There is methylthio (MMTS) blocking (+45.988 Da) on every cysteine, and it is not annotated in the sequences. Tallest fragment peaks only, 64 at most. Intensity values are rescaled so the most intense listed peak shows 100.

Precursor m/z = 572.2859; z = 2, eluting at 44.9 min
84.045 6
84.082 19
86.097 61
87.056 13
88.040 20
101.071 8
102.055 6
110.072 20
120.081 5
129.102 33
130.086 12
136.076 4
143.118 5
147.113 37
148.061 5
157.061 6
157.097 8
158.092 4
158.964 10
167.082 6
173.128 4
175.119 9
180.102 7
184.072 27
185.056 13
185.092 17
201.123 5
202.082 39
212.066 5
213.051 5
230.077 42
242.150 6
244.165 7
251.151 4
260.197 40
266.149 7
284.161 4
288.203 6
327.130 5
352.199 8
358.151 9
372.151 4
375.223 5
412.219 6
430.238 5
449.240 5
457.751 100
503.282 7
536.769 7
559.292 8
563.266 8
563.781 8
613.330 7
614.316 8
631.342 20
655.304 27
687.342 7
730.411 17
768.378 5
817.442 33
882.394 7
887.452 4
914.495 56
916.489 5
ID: NDPSVQQDIK
Reliability: 99%
Competing matches: none
Elemental formula: C47H78N14O19
Monoisotopic mass: 1142.5568 Da
Mass error: +0.4 ppm
Explained intensity: 74%
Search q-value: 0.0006
Organism: Homo sapiens
Stretches of unproven order: N1-D2
Marked peaks:
  84.045 immonium Q-NH3
  84.082 immonium K-NH3
  86.097 immonium L/I
  87.056 a1
  88.040 immonium D
  101.071 immonium Q
  129.102 y1-H2O
  130.086 y1-NH3
  147.113 y1
  157.097 PS-CO internal
  167.082 PS-H2O internal
  185.092 PS internal
  202.082 a2
  212.066 b2-H2O
  213.051 b2-NH3
  230.077 b2
  260.197 y2
  266.149 PSV-H2O internal
  284.161 PSV internal
  327.130 b3
  372.151 QQD internal
  375.223 y3
  412.219 PSVQ internal
  449.240 y8-NH3^2
  457.751 y8^2
  503.282 y4
  613.330 y5-H2O
  614.316 y5-NH3
  631.342 y5
  655.304 PSVQQD internal
  730.411 y6
  817.442 y7
  914.495 y8

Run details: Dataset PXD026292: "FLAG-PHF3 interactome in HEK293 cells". Derived from Homo sapiens. Digestion enzyme: trypsin. Instrument: Q Exactive; fragmentation: HCD.